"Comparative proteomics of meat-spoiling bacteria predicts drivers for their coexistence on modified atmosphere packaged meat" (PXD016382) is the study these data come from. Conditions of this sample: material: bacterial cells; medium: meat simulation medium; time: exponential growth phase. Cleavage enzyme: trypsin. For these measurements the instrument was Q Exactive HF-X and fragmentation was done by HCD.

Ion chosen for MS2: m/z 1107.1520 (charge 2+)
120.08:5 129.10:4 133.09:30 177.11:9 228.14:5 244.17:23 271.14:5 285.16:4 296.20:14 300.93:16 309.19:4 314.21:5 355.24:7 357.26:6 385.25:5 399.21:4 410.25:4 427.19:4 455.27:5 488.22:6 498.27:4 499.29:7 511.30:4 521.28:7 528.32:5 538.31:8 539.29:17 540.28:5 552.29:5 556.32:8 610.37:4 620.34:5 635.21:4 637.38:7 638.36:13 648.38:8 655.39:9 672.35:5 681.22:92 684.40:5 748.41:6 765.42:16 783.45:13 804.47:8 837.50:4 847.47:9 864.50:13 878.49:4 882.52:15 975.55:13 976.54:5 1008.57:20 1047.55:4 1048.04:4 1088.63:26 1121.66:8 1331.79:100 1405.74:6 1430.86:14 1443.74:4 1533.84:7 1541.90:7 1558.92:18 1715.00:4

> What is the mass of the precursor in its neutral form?
It is 2212.289 Da, since (m/z − 1.00728) × 2 gives that value.

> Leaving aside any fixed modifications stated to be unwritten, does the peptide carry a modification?
No, none.

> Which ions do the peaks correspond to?
244.17 y2
357.26 y3
648.38 y5
804.47 y7
1008.57 y9
1121.66 y10
1331.79 y12
1430.86 y13
1558.92 y14
1715.00 y16
314.21 b3
385.25 b4
499.29 b5
556.32 b6
655.39 b7
783.45 b8
882.52 b9
129.10 y1-18
1541.90 y14-17
296.20 b3-18
538.31 b6-18
539.29 b6-17
637.38 b7-18
638.36 b7-17
864.50 b9-18
528.32 a6
228.14 int. VQ
271.14 int. NGV
285.16 int. GVQ
399.21 int. NGVQ
120.08 immonium F

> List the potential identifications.
VTLANGVQVPIIGFGVYQIPK
Probability: 99%

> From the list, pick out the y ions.
y2, y3, y5, y7, y9, y10, y12, y13, y14 and y16.